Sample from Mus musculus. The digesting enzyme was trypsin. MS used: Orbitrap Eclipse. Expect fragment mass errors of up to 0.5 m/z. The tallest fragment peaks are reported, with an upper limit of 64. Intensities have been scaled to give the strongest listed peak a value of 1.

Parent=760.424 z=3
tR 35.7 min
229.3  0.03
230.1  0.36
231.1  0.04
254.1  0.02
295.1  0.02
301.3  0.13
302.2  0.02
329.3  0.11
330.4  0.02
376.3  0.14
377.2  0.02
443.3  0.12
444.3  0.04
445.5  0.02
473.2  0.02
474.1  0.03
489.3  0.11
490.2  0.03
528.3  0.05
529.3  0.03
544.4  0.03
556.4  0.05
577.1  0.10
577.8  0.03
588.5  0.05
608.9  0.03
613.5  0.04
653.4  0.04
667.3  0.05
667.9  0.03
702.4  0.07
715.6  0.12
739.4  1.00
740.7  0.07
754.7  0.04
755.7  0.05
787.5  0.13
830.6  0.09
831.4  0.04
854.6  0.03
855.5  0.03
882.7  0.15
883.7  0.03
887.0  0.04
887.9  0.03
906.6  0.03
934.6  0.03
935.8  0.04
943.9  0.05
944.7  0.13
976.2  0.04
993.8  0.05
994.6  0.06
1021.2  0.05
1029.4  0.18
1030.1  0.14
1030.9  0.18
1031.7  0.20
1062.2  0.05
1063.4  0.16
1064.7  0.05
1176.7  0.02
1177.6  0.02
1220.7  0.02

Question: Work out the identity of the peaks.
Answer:
376.3  y(1) +K[+229.1629]
489.3  y(2) +L
588.5  y(3) +V
702.4  y(4) +N
608.9  y(8)++
976.2  y(15)++
329.3  b(1) +[+229.1629]-V
443.3  b(2) +N
556.4  b(3) +I
613.5  b(4) +G
787.5  b(6) +SS
934.6  b(7) +F
1063.4  b(8) +E
667.3  b(10)++ +NR
301.3  a(1)
528.3  a(3)
377.2  y(1) isotope
444.3  b(2) isotope
490.2  y(2) isotope

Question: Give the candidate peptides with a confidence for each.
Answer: [+229.1629]-VNIGSSFENRPM[+15.9949]NVLK[+229.1629]
How sure: 0.99

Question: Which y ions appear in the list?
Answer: y1, y2, y3, y4, y8 and y15.

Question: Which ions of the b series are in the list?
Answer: b1, b2, b3, b4, b6, b7, b8 and b10.